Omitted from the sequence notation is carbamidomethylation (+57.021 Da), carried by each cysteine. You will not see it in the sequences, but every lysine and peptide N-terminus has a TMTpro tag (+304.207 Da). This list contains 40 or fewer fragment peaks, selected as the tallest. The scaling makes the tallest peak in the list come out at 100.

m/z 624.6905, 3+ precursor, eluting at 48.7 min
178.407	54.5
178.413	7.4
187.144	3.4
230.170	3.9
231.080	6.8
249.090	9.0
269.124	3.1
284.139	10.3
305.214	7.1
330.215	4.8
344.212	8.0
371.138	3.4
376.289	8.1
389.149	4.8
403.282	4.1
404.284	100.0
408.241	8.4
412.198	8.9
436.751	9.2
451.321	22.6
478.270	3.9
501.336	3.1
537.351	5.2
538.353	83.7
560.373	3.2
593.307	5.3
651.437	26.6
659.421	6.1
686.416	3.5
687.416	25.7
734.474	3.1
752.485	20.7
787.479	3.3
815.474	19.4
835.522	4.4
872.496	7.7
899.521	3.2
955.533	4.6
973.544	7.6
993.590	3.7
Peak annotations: 451.321 is y1, 538.353 is y2, 651.437 is y3, 752.485 is y4, 899.521 is y5, 404.284 is b1, 501.336 is b2, 687.416 is b3, 815.474 is b4, 872.496 is b5, 973.544 is b6, 734.474 is y4-H2O, 835.522 is y5-CH4SO, 993.590 is y7-CH4SO, 955.533 is b6-H2O, 376.289 is a1, 659.421 is a3, 787.479 is a4, 231.080 is internal-TM(+15.99)-H2O, 249.090 is internal-TM(+15.99), 284.139 is internal-PW, 412.198 is internal-PWQ, 305.214 is tag ion
Rank 1: VPWQGTM(+15.99)TLSK
Assignment confidence: 99%
Mods: oxidation on M7; Formula: C72[13C]14H140N16[15N]4O23S; Explained intensity: 74%; Bond coverage: 10 of 10; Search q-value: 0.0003; Neutral mass: 1871.050 Da; Specificity: one end was not made by the enzyme; Residues the ladder does not order: none

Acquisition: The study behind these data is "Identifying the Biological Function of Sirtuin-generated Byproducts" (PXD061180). The specimen is from Homo sapiens. Experimental condition: strain: HCT116; material: cell lysate; extract: soluble fraction after 48-58 °C heat gradient; multiplexed treatments: water control, O-acetyl-ADP-ribose, ADP-ribose, nicotinamide, NAD, AMP (1 mM each). Cleavage enzyme: trypsin. Instrument used: Orbitrap Fusion Lumos. Fragmentation used: HCD.